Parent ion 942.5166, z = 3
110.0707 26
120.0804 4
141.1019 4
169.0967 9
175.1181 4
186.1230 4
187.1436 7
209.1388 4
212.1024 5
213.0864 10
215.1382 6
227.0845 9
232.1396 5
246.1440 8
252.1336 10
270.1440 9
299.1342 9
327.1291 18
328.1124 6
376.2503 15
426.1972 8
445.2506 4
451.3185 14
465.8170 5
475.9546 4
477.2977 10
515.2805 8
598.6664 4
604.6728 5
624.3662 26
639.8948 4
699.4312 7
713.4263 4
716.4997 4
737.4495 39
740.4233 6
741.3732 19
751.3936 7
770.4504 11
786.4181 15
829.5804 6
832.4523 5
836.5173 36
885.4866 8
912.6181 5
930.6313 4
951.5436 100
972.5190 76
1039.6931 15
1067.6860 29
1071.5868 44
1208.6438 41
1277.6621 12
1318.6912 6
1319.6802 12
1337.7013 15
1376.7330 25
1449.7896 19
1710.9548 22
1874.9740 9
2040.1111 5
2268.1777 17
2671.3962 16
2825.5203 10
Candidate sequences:
* (tmtpro)-ATFIVDPDNVIQHVSVNNLNVGR	0.99
Modifications: a TMTpro tag on the N-terminus; Formula: C118[13C]7H202N34[15N]2O38; Precursor error: +4.4 ppm; Bond coverage: 17 of 22; Measured neutral mass: 2824.528 Da; Stretches of unproven order: P7-N9, I11-Q12, N20-V21
Peak annotations:
951.5436: b6
972.5190: y9
1071.5868: y10
1208.6438: y11
737.4495: b4
836.5173: b5
110.0707: imm(H)
624.3662: b3
1376.7330: b10
1449.7896: y13
327.1291: int. PDN
2268.1777: b18
376.2503: b1
786.4181: y7
1277.6621: b9
1319.6802: y12-NH3
477.2977: b2
213.0864: int. DP
2825.5203: parent
1874.9740: y17
885.4866: y8
426.1972: int. PDNV
328.1124: int. DPD
1318.6912: y12-H2O
232.1396: y2
2040.1111: b16
120.0804: imm(F)
445.2506: y4
175.1181: y1

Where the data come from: The proteins had been digested by trypsin. These spectra were measured on Orbitrap Exploris 480. Processing: isotope clusters collapsed and converted to charge 1; other peaks left as measured.